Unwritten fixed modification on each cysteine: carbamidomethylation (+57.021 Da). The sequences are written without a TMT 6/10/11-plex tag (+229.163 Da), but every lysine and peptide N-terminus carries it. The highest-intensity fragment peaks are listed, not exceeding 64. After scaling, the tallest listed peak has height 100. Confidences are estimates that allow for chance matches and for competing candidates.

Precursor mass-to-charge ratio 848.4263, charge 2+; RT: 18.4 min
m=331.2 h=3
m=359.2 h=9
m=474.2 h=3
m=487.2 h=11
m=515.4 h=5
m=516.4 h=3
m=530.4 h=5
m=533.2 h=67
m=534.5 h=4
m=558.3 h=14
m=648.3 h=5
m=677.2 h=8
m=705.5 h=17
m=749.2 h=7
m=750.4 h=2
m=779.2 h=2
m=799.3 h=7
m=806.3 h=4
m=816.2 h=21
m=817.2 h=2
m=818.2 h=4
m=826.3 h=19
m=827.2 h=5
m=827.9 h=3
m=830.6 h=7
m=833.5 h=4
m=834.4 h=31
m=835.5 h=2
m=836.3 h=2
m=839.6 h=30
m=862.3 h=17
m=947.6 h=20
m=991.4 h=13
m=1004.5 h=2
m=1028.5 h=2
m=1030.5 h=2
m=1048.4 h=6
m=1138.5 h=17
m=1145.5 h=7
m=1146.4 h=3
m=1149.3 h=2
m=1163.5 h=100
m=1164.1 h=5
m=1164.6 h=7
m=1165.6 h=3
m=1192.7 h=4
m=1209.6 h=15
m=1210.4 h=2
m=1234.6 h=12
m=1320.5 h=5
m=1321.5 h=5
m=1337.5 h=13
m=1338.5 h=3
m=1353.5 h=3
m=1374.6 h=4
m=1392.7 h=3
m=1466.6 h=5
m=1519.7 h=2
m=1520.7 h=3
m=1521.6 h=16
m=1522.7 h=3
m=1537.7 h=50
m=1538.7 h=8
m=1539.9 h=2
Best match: EQAFELTDASAER [almost certain]
Modifications: only the fixed ones
Molecular formula: C69[13C]4H115N18[15N]O27
Monoisotopic mass: 1694.8314 Da
Precursor error: +3.9 ppm
Explained intensity: 75%
Cleavages seen: 12 of 12
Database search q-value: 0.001
Precursor neutral mass: 1694.838 Da
Specificity: one end was not made by the enzyme
Assignments: 331.2 a1, 359.2 b1, 487.2 b2, 530.4 a3, 533.2 y5, 558.3 b3, 648.3 y6, 677.2 a4, 705.5 b4, 749.2 y7, 750.4 y7 isotope, 806.3 a5, 816.2 b5-H2O, 817.2 b5-H2O isotope, 834.4 b5, 835.5 b5 isotope, 839.6 precursor-H2O++, 862.3 y8, 947.6 b6, 991.4 y9, 1030.5 b7-H2O, 1048.4 b7, 1138.5 y10, 1145.5 b8-H2O, 1163.5 b8, 1209.6 y11, 1210.4 y11 isotope, 1234.6 b9, 1320.5 y12-NH3, 1321.5 b10, 1337.5 y12, 1338.5 y12 isotope, 1374.6 b11-H2O, 1392.7 b11, 1521.6 b12, 1522.7 b12 isotope

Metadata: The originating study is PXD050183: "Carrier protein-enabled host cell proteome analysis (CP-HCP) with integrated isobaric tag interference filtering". Derived from Escherichia coli. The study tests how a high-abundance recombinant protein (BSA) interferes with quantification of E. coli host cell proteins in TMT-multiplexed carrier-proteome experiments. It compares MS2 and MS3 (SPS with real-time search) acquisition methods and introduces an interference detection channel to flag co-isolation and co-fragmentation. The sample: strain: DH5-alpha; material: cell lysate digest; medium: LB broth. The digestion used trypsin. The mass spectrometer used was Orbitrap Fusion, with CID as the fragmentation method. Fragment m/z values are accurate only to about 0.5.